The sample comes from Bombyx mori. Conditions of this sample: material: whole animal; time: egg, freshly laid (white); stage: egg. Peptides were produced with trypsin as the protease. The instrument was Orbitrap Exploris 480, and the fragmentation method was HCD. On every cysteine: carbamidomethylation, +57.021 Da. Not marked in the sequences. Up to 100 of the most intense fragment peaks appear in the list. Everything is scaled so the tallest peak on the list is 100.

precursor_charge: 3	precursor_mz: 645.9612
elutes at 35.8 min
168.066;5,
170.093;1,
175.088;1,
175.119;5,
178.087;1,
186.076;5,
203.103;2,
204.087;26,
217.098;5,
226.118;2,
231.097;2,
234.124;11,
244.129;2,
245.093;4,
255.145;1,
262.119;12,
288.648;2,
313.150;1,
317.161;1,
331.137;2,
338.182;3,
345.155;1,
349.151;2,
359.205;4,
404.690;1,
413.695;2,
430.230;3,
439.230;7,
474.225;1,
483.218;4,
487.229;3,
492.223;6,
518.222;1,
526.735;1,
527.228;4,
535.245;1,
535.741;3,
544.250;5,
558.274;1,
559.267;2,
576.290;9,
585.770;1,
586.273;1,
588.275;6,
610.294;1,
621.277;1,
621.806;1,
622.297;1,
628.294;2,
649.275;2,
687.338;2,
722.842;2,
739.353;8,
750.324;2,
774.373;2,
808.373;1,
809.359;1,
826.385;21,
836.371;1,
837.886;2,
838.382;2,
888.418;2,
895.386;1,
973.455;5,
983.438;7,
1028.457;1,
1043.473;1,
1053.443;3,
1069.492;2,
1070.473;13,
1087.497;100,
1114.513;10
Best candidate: FNTESDKPENSVNDSPR
Chance of being right: 0.99
Modified residues: none
Formula: C79H122N24O33
Precursor mass error: +0.6 ppm
Share of listed intensity explained: 19%
Backbone bonds with an ion: 11 of 16
Neutral mass: 1934.862 Da
Stretches of unproven order: F1-N2, T3-E4, S5-D6, P8-E9, S15-P16
What each peak is: [(175.119, "y1"), (359.205, "y3"), (474.225, "y4"), (588.275, "y5"), (687.338, "y6"), (774.373, "y7"), (888.418, "y8"), (1114.513, "y10"), (621.806, "y11++"), (722.842, "y13++"), (837.886, "y15++"), (262.119, "b2"), (255.145, "y2-NH3"), (245.093, "b2-NH3"), (345.155, "b3-H2O"), (234.124, "a2"), (838.382, "y15++ iso1")]